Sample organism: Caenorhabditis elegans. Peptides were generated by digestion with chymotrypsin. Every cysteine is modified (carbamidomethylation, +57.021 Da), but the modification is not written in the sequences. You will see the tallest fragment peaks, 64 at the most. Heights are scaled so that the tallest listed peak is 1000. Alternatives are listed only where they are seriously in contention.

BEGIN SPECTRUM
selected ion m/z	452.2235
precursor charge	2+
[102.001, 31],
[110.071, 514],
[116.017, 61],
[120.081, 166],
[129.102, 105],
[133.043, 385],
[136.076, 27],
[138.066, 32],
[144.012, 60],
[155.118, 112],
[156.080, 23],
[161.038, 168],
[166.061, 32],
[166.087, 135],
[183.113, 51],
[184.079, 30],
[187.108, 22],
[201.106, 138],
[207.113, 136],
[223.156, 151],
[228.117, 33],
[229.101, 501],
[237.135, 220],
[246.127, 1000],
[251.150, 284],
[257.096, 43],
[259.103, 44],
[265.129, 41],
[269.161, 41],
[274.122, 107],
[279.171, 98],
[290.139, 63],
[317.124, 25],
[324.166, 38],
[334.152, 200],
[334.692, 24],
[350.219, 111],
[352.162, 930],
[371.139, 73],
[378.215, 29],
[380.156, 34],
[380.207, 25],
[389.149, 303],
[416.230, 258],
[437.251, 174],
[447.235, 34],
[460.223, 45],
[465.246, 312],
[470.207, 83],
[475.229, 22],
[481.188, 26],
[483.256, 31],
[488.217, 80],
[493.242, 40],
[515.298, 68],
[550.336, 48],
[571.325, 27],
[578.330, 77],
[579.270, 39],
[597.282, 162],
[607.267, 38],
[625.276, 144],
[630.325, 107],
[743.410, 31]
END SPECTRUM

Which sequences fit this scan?
CLDVHLF
Confidence: 0.99
Not ruled out: nothing close

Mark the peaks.
166.087 (y1+) | 279.171 (y2+) | 416.230 (y3+) | 515.298 (y4+) | 630.325 (y5+) | 743.410 (y6+) | 274.122 (b2+) | 389.149 (b3+) | 488.217 (b4+) | 625.276 (b5+) | 371.139 (b3-H2O+) | 470.207 (b4-H2O+) | 607.267 (b5-H2O+) | 133.043 (a1+) | 246.127 (a2+) | 460.223 (a4+) | 597.282 (a5+) | 223.156 (internal HL-CO) | 237.135 (internal VH) | 251.150 (internal HL) | 350.219 (internal VHL) | 352.162 (internal DVH) | 465.246 (internal LDVH) | 110.071 (imm H) | 120.081 (imm F)

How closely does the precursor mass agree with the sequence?
The calculated m/z equals 452.2233; accordingly, the error equals +0.5 ppm.

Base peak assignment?
The peak at m/z 246.127 belongs to a2+, i.e. the first 2 residues (CL), charge 1+, minus CO.

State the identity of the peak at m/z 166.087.
The peak at m/z 166.087 is y1+: the last residue (F), charge 1+.

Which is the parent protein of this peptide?
uS12 prolyl 3-hydroxylase (C17G10.1, Q09973), residues 400 to 406.